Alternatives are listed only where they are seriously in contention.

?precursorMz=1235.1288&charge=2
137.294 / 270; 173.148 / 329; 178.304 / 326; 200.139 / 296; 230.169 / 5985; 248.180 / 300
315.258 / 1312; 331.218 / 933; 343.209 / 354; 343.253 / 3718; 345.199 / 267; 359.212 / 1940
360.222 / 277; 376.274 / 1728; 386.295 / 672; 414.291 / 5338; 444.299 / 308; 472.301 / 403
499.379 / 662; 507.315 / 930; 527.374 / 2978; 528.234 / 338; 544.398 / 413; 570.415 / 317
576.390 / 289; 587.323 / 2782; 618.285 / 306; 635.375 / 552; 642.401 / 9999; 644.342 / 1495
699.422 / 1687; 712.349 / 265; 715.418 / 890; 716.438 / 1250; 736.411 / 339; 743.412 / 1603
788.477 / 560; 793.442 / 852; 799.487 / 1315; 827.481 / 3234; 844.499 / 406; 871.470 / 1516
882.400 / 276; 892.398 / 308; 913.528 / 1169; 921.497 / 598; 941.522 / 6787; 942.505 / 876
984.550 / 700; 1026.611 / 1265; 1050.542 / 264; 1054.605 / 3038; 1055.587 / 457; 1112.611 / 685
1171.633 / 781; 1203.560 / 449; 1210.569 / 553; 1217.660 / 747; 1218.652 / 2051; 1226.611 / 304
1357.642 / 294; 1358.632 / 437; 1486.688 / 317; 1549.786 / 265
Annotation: 376.274 = y1+ | 507.315 = y2+ | 635.375 = y3+ | 793.442 = y5+ | 921.497 = y6+ | 1050.542 = y7+ | 1210.569 = y8+ | 1357.642 = y9+ | 359.212 = b1+ | 472.301 = b2+ | 587.323 = b3+ | 644.342 = b4+ | 743.412 = b5+ | 871.470 = b6+ | 984.550 = b7+ | 1112.611 = b8+ | 331.218 = a1+ | 444.299 = a2+ | 715.418 = a5+ | 1226.611 = prec-NH3++ | 230.169 = intact tag
Proposed peptide: [TMT6plex]-ELDGVQLQFC[Carbamidomethyl]EQGTQMK[TMT6plex]
Reliability: 99%
Modified residues: a TMT 6/10/11-plex tag on the N-terminus, carbamidomethylation on C10 and a TMT 6/10/11-plex tag on K17; Monoisotopic mass: 2468.2445 Da; Share of listed intensity explained: 31%; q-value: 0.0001; Protein: Golgb1 protein (Golgb1, B2RWW2); Precursor neutral mass: 2468.243 Da; Order not shown by the fragments: G13-T14

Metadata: The study covers Homo sapiens and Mus musculus. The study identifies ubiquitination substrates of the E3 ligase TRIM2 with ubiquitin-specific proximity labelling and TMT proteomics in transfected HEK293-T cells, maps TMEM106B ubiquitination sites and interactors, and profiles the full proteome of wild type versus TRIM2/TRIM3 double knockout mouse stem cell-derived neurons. The sample: method: TMT isobaric labelling, high pH reversed-phase fractionation, nanoLC-MS/MS DDA; fraction: fraction 11. The protease here was trypsin. Spectra were acquired by HCD fragmentation.